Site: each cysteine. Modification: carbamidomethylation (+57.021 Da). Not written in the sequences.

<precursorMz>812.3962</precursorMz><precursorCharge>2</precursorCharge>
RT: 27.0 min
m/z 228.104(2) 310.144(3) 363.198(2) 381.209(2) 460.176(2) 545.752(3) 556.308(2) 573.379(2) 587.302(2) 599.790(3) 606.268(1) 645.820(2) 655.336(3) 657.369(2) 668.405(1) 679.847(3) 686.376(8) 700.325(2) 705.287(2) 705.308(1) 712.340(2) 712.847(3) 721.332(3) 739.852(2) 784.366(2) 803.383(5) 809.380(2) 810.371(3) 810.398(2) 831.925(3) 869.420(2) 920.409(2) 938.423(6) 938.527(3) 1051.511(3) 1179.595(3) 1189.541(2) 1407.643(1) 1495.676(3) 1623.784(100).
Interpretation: TVDEKIENANEFSK - highly likely
Chemical formula: C69H110N18O27 | Theoretical neutral mass: 1622.7788 Da | Error: -0.6 ppm | Share of listed intensity explained: 68% | Cleavages seen: 6 of 13 | From protein: LemA protein (SAMN05444388_101721, A0A1M5H6I2) | Residues: 87-100 | Organism: Flavobacterium johnsoniae | Stretches of unproven order: T1-V2, D3-E4, N8-E11, F12-K14
Peak assignments:
363.198 y(3)-H2O
381.209 y(3)
645.820 y(11)-H2O++
686.376 b(6)
712.340 y(12)++
803.383 precursor-H2O++
809.380 y(7)
920.409 y(8)-H2O
938.423 y(8)
1051.511 y(9)
1179.595 y(10)
1623.784 precursor

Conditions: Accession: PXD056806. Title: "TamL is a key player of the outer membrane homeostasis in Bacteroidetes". Sample: Flavobacterium johnsoniae. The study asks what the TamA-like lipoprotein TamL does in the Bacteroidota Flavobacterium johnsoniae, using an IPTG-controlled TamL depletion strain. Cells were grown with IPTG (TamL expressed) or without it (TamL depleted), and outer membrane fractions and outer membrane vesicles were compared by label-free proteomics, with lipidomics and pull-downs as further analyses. Conditions of this sample: medium: CYE medium. Enzyme: trypsin. The peptides were measured on timsTOF Pro.